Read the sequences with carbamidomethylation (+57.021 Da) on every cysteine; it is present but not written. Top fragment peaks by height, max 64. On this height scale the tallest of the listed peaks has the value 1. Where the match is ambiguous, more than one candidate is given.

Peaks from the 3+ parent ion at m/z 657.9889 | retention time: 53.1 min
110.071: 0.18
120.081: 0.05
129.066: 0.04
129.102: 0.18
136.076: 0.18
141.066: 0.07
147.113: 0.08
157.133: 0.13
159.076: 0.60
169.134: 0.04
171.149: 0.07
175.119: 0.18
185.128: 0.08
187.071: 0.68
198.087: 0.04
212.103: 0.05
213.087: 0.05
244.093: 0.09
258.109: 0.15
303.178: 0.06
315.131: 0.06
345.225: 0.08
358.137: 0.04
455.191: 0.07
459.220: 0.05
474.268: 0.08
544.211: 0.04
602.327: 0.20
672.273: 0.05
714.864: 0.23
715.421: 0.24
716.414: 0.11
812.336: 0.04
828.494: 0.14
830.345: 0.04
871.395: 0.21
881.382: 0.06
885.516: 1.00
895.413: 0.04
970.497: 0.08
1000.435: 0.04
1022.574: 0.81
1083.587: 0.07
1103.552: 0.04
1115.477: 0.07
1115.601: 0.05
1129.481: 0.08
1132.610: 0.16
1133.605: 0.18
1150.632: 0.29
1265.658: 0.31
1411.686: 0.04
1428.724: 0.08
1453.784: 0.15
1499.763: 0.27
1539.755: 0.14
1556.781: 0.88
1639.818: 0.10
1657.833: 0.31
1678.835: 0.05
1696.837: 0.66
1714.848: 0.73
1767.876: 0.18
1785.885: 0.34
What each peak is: 175.119: y_1 +R, 345.225: y_3 +AV, 474.268: y_4 +E, 602.327: y_5 +Q, 828.494: y_7 +II, 885.516: y_8 +G, 1022.574: y_9 +H, 1150.632: y_10 +Q, 1265.658: y_11 +D, 1428.724: y_12 +Y, 714.864: y_12++, 1499.763: y_13 +A, 1556.781: y_14 +G, 1657.833: y_15 +T, 1714.848: y_16 +G, 1785.885: y_17 +A, 187.071: b_2 +DA, 258.109: b_3 +A, 315.131: b_4 +G, 1133.605: y_10-NH3, 1411.686: y_12-NH3, 1539.755: y_14-NH3, 1639.818: y_15-H2O, 1696.837: y_16-H2O, 1767.876: y_17-H2O, 455.191: b_6-H2O, 159.076: a_2, 129.066: int(AG), 244.093: int(DQ), 544.211: int(YDQH), 110.071: imm. H, 136.076: imm. Y
Peptide: DAAGTGAYDQHGIIQEAVR, probability 0.99
Modifications: none
Elemental formula: C83H130N26O30
Explained intensity: 79%
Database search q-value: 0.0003
Neutral mass: 1970.945 Da
Order not fixed by the main ion series: D1-A2, A17-V18

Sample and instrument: Protease: trypsin. Acquisition instrument: Orbitrap Exploris 480.